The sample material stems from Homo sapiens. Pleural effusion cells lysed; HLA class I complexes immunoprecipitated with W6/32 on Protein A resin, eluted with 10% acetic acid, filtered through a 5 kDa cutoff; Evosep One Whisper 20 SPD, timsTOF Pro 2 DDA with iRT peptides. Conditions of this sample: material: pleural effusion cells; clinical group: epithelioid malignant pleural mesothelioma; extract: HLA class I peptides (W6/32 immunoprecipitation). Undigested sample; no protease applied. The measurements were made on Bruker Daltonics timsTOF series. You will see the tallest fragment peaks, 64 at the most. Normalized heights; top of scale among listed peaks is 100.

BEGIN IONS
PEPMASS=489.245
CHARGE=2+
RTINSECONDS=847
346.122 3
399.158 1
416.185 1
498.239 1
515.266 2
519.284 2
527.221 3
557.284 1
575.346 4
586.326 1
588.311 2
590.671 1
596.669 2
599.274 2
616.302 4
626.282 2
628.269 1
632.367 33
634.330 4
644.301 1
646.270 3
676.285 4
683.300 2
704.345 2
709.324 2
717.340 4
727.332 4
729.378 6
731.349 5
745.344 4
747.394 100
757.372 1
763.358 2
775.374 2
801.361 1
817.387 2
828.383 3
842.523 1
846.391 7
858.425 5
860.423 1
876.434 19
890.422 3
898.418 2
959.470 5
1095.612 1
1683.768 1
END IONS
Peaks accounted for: 575.346 = y5 | 632.367 = y6 +G | 747.394 = y7 +D | 876.434 = y8 +E | 346.122 = b3 +TED | 646.270 = b6 +GSR | 745.344 = b7 +V | 846.391 = b8 +T | 729.378 = y7-H2O | 858.425 = y8-H2O | 628.269 = b6-H2O | 727.332 = b7-H2O | 828.383 = b8-H2O | 717.340 = a7 | 416.185 = DGSR internal
Suggested sequence: TEDGSRVTL
Conf.: secure
Modified residues: none | Elemental formula: C39H68N12O17 | Monoisotopic mass: 976.4825 Da | Intensity explained: 74% | Cleavages seen: 7 of 8 | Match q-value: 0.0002 | From protein: Actin-histidine N-methyltransferase (SETD3, Q86TU7) | Position in protein: 260-268 | Protein's organism: Homo sapiens | Order taken from the database: S5-R6